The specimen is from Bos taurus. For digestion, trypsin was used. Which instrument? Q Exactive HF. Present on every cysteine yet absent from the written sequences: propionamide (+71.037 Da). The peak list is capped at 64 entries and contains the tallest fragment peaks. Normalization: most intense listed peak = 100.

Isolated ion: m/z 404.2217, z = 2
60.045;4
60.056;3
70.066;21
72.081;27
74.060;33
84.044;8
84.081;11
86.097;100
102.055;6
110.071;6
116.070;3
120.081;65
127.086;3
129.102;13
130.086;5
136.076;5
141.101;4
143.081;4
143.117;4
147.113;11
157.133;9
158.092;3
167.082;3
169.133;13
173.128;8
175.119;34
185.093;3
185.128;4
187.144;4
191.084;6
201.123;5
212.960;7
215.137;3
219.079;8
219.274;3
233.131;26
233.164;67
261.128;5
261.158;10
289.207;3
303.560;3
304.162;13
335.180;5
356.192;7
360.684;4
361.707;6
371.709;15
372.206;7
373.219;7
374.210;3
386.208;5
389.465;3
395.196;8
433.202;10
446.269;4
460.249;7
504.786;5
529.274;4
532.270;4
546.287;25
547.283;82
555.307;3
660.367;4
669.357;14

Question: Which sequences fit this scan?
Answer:
* FISSPTR (confidence 0.99)

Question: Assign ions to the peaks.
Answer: 60.05 is imm S; 70.07 is imm P; 74.06 is imm T; 86.10 is imm L/I; 120.08 is imm F; 158.09 is y1-NH3; 167.08 is int SP-H2O; 173.13 is int IS-CO; 175.12 is y1; 185.09 is int SP; 201.12 is int IS; 233.16 is a2; 261.16 is b2; 356.19 is y3-NH3; 373.22 is y3; 460.25 is y4; 529.27 is y5-H2O; 532.27 is b5; 547.28 is y5; 660.37 is y6